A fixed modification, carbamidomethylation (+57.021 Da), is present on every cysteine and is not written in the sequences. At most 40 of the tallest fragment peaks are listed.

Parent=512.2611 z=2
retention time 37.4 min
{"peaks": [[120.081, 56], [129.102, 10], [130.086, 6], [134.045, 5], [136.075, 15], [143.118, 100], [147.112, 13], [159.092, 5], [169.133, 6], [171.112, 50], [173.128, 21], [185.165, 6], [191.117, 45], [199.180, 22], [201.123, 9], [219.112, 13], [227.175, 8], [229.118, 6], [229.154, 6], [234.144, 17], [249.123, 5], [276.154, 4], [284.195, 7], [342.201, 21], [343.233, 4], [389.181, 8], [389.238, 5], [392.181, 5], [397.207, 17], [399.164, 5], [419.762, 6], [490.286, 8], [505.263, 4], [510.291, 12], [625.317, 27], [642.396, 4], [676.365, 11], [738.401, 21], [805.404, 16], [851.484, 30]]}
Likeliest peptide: AFEWTLEK [confident]
Mods: none | Formula: C49H70N10O14 | Precursor error: +0.3 ppm | Intensity explained: 30% | Precursor neutral mass: 1022.508 Da | Order taken from the database: A1-F2
Fragment assignments: 120.081 imm F; 129.102 y1-H2O; 130.086 y1-NH3; 147.112 y1; 159.092 imm W; 191.117 a2; 219.112 b2; 276.154 y2; 389.238 y3; 490.286 y4; 676.365 y5; 805.404 y6

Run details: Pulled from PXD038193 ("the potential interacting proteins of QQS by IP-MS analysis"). Sample: Arabidopsis thaliana. The sample: material: anthers; time: flower stage 12-15; genotype: wild type; extract: anti-FLAG immunoprecipitation. Peptides were produced with trypsin as the protease. Peptides were fragmented with HCD and the spectra were recorded on LTQ.